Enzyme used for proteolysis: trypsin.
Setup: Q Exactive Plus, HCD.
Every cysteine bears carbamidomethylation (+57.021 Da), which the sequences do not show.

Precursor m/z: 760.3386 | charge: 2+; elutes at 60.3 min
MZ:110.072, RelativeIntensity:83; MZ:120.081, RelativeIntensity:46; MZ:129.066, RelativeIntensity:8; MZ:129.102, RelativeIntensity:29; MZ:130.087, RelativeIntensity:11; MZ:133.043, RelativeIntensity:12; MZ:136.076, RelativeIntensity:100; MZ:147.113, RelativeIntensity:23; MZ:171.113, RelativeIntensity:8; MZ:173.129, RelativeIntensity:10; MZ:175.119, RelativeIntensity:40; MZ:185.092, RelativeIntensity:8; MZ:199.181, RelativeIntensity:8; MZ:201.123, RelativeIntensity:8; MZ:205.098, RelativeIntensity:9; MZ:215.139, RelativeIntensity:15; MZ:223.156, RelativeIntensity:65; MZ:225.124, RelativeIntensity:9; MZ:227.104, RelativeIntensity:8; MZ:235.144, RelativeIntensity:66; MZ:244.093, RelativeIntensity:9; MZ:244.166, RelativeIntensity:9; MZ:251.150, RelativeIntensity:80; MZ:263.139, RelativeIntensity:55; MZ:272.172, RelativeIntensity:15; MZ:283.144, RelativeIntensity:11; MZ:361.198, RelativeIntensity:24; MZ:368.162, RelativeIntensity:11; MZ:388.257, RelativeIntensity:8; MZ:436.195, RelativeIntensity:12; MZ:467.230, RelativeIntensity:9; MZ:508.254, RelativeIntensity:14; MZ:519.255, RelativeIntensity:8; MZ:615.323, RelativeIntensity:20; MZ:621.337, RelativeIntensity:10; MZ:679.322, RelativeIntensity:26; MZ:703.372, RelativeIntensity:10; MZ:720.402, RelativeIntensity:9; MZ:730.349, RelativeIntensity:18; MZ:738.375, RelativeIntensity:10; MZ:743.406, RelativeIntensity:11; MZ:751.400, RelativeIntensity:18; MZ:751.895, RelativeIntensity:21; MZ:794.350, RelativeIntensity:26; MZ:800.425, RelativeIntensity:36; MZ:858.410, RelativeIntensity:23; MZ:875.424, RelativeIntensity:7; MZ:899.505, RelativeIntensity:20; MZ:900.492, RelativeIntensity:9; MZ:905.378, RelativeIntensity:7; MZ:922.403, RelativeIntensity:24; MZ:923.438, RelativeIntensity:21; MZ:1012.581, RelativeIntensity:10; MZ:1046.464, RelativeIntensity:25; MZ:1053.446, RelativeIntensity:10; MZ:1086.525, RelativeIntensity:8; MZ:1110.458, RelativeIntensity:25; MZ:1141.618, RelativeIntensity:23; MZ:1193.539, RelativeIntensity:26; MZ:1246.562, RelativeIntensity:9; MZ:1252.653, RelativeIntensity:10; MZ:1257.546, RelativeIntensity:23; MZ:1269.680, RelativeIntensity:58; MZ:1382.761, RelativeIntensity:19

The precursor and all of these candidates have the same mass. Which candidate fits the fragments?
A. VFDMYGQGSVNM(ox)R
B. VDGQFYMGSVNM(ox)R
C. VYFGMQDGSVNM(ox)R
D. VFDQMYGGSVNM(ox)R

C; VYFGMQDGSVNM(ox)R.

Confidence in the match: 99%
Fragment ions:
  120.081 immonium F
  136.076 immonium Y
  175.119 y1
  235.144 a2
  263.139 b2
  368.162 int YFG
  436.195 y3
  467.230 b4
  615.323 y6-64
  679.322 y6
  730.349 y7-64
  794.350 y7
  858.410 y8-64
  905.378 y8-17
  922.403 y8
  1046.464 y10-64
  1053.446 y9
  1110.458 y10
  1193.539 y11-64
  1257.546 y11